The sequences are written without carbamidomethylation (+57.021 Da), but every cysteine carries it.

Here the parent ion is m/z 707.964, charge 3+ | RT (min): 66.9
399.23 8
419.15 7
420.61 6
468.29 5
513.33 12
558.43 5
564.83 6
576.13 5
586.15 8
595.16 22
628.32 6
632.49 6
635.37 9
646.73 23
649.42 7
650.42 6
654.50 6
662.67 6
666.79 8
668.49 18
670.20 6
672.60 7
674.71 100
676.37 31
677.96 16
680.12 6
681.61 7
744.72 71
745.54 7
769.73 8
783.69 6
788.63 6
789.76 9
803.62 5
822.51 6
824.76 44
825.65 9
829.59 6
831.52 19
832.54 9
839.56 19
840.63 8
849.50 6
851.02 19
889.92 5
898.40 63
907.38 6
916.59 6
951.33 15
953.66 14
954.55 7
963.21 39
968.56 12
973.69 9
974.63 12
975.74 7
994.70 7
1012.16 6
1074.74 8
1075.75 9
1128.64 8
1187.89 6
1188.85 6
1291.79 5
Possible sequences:
* TPEFCPVYCEYYNSHR: high, 99%
Modified residues: only the fixed ones
Molecular formula: C94H128N24O29S2
Calculated monoisotopic mass: 2120.8720 Da
Intensity explained: 48%
Cleavages seen: 11 of 15
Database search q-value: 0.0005
Peak assignments:
y3	399.23
y4	513.33
y8++	564.83
b5	635.37
y9++	646.73
y15+++	674.71
y5	676.37
y11++	744.72
y6-NH3	822.51
y12++	824.76
b7	831.52
b7 M+1	832.54
y6	839.56
y6 M+1	840.63
y14-H2O++	953.66
y7	968.56
b15++	974.63
y8	1128.64

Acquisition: The origin of the sample is Gallus gallus. Recorded for this sample: strain: Lohmann Tradition laying hens; material: egg vitelline membrane; time: 28 days storage; treatment: storage at 4 °C. The digest was prepared with trypsin. Spectra were acquired on LTQ Orbitrap Velos. MS2 resolution: low (0.5 m/z tolerance).